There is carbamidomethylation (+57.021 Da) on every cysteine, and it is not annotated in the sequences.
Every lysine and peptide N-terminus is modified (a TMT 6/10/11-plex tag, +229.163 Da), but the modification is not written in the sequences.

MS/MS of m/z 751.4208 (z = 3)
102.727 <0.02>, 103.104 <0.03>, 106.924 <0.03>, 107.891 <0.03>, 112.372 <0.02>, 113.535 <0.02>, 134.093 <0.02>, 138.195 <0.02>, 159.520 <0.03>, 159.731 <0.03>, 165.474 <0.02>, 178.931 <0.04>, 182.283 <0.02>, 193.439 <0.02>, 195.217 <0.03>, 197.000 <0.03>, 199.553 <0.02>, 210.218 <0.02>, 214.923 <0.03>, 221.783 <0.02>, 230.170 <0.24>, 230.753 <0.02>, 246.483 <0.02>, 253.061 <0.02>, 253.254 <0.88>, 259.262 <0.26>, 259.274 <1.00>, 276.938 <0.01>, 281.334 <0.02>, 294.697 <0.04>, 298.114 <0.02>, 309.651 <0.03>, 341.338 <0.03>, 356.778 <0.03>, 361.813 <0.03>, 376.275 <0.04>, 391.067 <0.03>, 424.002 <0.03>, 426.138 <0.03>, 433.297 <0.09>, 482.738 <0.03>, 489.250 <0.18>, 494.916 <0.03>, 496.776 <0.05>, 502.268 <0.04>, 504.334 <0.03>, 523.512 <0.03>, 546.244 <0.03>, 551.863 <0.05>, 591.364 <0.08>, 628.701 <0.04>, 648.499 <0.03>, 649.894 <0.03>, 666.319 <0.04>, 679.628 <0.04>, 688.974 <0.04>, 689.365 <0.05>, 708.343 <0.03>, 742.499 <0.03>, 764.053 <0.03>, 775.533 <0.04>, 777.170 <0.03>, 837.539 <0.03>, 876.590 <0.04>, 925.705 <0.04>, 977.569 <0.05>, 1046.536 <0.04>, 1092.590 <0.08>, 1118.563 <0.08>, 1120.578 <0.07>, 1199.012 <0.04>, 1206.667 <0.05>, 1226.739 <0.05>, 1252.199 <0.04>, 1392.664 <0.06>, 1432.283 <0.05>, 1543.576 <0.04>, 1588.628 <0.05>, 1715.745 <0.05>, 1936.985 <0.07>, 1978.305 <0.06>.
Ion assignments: 376.275 is y1, 433.297 is y2, 504.334 is y3, 591.364 is y4, 977.569 is y7, 1092.590 is y8, 489.250 is b3, 689.365 is b5, 230.170 is cleaved tag
Putative IDs:
* GSDISNKDLICSAGK, 0.90
Modified residues: only the fixed ones | Chemical formula: C87[13C]12H169N22[15N]3O31S | Calculated monoisotopic mass: 2251.2451 Da | Intensity explained: 16% | Bond coverage: 8 of 14 | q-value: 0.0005 | From protein: High mobility group protein B1 (MGAL_10B052836, A0A8B6BX65) | Location: 115-129 | Organism: Mytilus galloprovincialis | Residues the ladder does not order: G1-D3, I4-S5, N6-K7, L9-C11

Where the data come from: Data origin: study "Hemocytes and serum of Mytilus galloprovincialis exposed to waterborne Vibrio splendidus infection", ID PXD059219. Taxon: Mytilus galloprovincialis. Sample conditions: run type: fraction series; material: hemocytes; tmt mix: 5 control and 5 Vibrio splendidus infected pools; fraction: high pH fraction 6. The peptides come from proteins digested with trypsin. Spectra from LTQ Orbitrap Elite.